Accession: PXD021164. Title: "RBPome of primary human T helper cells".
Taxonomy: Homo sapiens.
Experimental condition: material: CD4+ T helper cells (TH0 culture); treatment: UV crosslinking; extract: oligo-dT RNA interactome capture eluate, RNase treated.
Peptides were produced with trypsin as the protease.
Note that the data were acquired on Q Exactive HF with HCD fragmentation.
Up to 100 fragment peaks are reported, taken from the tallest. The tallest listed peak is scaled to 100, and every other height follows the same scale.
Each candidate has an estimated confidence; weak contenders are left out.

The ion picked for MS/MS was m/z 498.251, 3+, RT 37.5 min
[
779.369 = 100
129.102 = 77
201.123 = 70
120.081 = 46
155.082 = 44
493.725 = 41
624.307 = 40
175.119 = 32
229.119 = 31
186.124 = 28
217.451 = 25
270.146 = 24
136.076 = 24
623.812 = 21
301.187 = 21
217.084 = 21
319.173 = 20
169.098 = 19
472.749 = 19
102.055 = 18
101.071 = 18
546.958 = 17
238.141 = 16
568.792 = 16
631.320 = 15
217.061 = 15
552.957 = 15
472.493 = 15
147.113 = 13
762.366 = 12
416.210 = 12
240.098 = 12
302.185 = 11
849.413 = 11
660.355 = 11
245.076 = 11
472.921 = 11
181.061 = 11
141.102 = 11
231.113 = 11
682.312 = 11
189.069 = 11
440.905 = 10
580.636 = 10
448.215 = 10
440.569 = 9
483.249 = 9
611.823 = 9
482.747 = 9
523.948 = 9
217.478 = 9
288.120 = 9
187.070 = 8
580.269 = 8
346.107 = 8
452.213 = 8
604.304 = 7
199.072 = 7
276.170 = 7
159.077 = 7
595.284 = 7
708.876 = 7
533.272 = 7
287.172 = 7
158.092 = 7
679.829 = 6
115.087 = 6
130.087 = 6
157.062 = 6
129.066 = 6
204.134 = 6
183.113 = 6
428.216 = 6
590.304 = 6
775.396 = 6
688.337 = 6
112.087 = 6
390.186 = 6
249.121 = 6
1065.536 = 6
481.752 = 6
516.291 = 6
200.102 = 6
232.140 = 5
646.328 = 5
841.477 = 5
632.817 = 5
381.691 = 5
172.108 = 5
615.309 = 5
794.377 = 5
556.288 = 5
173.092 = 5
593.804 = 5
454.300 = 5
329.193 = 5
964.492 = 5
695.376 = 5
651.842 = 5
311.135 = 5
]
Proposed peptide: VEQATK[Carbamidomethyl]PSFESGR
P(correct): 0.90
Modifications: carbamidomethylation on K6
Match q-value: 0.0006
Protein: RNA-binding motif protein, X chromosome (RBMX, P38159)
Location: 81-93
Organism: Homo sapiens
Precursor neutral mass: 1491.731 Da
Order not fixed by the main ion series: V1-E2
Peak identities:
- imm. Q, 101.071
- imm. E, 102.055
- imm. R-17, 112.087
- imm. F, 120.081
- y1-17, 158.092
- y1, 175.119
- a2, 201.123
- b2, 229.119
- y2, 232.140
- y3, 319.173
- y7^2, 390.186
- b4, 428.216
- y4, 448.215
- y8^2, 482.747
- y8^2 isotope, 483.249
- y9^2, 533.272
- y10^2, 568.792
- y5, 595.284
- y11-18^2, 623.812
- y11-17^2, 624.307
- y11^2, 632.817
- y6, 682.312
- y12-18^2, 688.337
- y7, 779.369
- y8, 964.492
- y9, 1065.536